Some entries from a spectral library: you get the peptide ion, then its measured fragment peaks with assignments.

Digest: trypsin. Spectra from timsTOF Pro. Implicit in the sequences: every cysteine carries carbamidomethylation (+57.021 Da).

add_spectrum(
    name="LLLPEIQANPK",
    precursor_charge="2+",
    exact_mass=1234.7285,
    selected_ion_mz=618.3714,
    mz_values=[225.122, 227.098, 242.149, 279.099, 340.182, 353.178, 358.160, 358.214, 382.223, 425.268, 426.283, 440.225, 440.248, 453.268, 454.242, 468.245, 471.246, 496.315, 505.286, 511.282, 539.277, 539.295, 557.300, 593.375, 625.329, 635.311, 636.294, 653.323, 670.388, 706.367, 767.418, 799.432, 879.455, 896.482, 896.509, 951.521, 952.542, 1009.563, 1010.569, 1201.521],
    intensity_values=[18, 27, 38, 19, 34, 30, 19, 30, 36, 17, 19, 35, 35, 23, 21, 83, 21, 17, 57, 22, 128, 31, 122, 40, 21, 27, 33, 186, 175, 25, 23, 191, 54, 999, 42, 30, 42, 65, 71, 27],
    annotation=["", "", "int(IQ)", "", "", "", "", "y3", "", "", "", "y8-NH3^2", "", "int(LLPE)", "", "int(PEIQ)", "", "", "y9^2", "", "", "", "y5", "", "", "", "", "int(PEIQAN)", "y6", "", "", "y7", "y8-NH3", "y8", "", "", "", "y9", "y9+i", ""]
)
Reliability: almost certain, 99%

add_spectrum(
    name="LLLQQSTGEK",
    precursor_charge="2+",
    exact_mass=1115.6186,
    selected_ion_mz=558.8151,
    mz_values=[333.174, 333.192, 339.127, 364.236, 370.208, 392.156, 416.190, 424.254, 427.186, 434.222, 436.229, 449.170, 468.186, 468.202, 484.210, 494.230, 509.255, 518.786, 521.253, 550.795, 563.327, 588.263, 614.268, 625.313, 631.290, 642.260, 649.310, 694.349, 743.324, 759.355, 760.344, 765.341, 777.353, 777.373, 777.395, 799.408, 873.429, 890.452, 890.501, 1003.532],
    intensity_values=[220, 87, 78, 58, 167, 130, 53, 47, 52, 129, 69, 55, 71, 65, 64, 58, 63, 62, 690, 54, 65, 50, 139, 58, 838, 56, 621, 66, 141, 140, 776, 48, 68, 582, 56, 61, 108, 999, 52, 262],
    annotation=["y3", "", "", "", "int(LQQ)", "", "", "", "", "y4", "", "", "", "", "", "", "", "", "y5", "", "", "", "", "", "", "", "y6", "", "", "y7-H2O", "y7-NH3", "", "", "y7", "", "", "y8-NH3", "y8", "", "y9"]
)
Reliability: almost certain, 99%